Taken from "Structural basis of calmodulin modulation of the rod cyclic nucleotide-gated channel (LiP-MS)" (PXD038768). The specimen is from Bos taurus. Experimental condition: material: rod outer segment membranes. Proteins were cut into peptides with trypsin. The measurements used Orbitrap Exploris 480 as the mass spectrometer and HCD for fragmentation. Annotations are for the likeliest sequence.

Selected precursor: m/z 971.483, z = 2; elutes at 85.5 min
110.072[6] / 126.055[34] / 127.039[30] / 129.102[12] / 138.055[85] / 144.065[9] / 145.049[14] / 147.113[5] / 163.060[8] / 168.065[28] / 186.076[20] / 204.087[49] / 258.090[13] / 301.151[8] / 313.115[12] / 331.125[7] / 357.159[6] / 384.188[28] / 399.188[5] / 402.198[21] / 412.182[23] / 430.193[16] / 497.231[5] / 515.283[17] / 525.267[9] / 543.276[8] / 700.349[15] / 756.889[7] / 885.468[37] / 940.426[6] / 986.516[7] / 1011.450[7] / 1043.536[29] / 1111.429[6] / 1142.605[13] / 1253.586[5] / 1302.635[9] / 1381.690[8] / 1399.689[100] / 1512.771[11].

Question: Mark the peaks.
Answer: 147.113 y(1), 885.468 y(8), 986.516 y(9), 1043.536 y(10), 1142.605 y(11), 1302.635 y(12), 1399.689 y(13), 700.349 y(13)++, 1512.771 y(14), 756.889 y(14)++, 331.125 b(4), 430.193 b(5), 543.276 b(6), 129.102 y(1)-H2O, 1381.690 y(13)-H2O, 313.115 b(4)-H2O, 412.182 b(5)-H2O, 525.267 b(6)-H2O, 402.198 a(5), 515.283 a(6), 258.090 internal-PC[+57.0215], 301.151 internal-GSGV, 357.159 internal-PC[+57.0215]V, 399.188 internal-TPAE

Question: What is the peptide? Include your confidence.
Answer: EGSGVLPC[+57.0215]VGTPAEQALEK
Probability: 99%
Other possibilities: -

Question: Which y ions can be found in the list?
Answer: y1, y8, y9, y10, y11, y12, y13 and y14.

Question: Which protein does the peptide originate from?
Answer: Retinol-binding protein 3 (RBP3, P12661), residues 297 to 315.